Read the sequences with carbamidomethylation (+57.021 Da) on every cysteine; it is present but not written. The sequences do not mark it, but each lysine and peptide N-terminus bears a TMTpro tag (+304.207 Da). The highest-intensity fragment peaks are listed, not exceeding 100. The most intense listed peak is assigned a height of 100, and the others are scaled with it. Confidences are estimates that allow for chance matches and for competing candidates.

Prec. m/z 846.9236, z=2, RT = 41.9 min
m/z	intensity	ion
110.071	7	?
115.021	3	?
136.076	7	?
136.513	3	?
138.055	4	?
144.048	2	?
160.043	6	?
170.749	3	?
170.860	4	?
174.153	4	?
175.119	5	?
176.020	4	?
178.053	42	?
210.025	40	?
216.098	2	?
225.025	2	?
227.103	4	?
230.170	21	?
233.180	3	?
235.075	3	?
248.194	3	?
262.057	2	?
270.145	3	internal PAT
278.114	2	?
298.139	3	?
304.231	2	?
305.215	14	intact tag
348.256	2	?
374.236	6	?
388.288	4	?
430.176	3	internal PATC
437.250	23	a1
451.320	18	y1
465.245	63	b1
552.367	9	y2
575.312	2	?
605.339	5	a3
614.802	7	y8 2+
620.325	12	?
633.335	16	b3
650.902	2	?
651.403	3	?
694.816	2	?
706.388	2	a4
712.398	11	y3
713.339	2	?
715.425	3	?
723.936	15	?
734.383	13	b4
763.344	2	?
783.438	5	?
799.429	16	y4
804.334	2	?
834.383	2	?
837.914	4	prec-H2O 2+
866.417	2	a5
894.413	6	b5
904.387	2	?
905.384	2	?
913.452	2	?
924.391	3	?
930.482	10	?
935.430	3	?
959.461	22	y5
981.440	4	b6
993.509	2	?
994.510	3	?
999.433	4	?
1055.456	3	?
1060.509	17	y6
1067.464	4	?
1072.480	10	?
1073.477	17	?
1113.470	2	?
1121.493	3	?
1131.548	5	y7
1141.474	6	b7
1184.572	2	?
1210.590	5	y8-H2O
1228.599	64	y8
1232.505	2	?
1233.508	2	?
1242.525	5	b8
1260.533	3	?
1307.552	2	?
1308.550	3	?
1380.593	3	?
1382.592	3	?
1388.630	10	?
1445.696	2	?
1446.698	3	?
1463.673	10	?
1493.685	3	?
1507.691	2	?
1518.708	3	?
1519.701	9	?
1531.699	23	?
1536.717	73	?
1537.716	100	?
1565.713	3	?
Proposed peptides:
- CPATCSCTK | very high
PTMs: only the fixed ones; Chemical formula: C56[13C]14H119N15[15N]4O22S3; Precursor mass error: +2.1 ppm; Matched intensity: 37%; Backbone bonds with an ion: 8 of 8; Residues the ladder does not order: none

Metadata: Species listed for the study: Acyrthosiphon pisum and Mus musculus. Experimental condition: material: tissue membrane protein fraction (pooled TMT mix of six tissues); tmt channels: kidney, heart, brain, liver, brown adipose tissue, white adipose tissue (2 replicates each), tissue mixture; extract: SDC-ACE enriched de-palmitoylated peptides; method: TMTpro labelling, high pH RP fractionation, Orbitrap Exploris 480, HCD; fraction: high pH fraction 04. Protease: trypsin. Peptides were fragmented with HCD.